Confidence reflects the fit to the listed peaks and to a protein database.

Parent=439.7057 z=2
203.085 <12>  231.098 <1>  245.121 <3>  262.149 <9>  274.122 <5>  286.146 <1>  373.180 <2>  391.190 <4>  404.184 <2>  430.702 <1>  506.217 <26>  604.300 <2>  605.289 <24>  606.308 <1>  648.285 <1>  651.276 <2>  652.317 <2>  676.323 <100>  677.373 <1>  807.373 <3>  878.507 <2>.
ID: AMAVDESR (confidence 99%)
Mass error: +0.5 ppm
Backbone bonds with an ion: 6 of 7
Measured neutral mass: 877.397 Da
Stretches of unproven order: S7-R8
Fragment assignments: y2 +SR = 262.149; y3 +E = 391.190; y4 +D = 506.217; y5 +V = 605.289; y6 +A = 676.323; y7 +M = 807.373; y7(2+) = 404.184; b2 +AM = 203.085; b3 +A = 274.122; y2-17 = 245.121; y3-18 = 373.180; prec-18(2+) = 430.702

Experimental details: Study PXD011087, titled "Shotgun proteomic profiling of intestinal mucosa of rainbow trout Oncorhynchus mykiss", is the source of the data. In terms of species, the sample is from Oncorhynchus mykiss. Experimental condition: material: posterior intestinal mucosa; treatment: Yersinia ruckeri biotype 2 (A7959-11) bath exposure; time: 3 days post exposure; extract: FASP tryptic digest. Proteolytic enzyme: trypsin. Run on TripleTOF 5600.